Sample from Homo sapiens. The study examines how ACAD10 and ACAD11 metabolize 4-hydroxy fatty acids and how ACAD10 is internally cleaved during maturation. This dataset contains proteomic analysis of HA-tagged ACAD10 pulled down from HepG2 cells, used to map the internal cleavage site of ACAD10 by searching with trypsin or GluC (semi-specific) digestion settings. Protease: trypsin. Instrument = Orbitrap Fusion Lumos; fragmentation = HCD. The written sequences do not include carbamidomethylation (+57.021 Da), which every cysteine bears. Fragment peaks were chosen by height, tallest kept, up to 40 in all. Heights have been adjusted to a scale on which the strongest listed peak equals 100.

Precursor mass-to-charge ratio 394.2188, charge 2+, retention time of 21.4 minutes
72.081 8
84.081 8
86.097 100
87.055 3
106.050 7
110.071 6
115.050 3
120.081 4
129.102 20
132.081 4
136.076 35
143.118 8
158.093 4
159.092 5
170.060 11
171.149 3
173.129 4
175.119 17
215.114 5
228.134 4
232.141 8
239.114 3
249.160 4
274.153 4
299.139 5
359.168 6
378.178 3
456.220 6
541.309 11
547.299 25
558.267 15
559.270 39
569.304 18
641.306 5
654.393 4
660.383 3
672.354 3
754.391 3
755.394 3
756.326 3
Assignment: SRDPLLS
Estimated confidence: 0.50
Other possibilities: n/a
Identified fragments: 106.050 (y1+ +S), 359.168 (b3+ +SRD), 456.220 (b4+ +P), 569.304 (b5+ +L), 541.309 (a5+), 86.097 (imm L/I)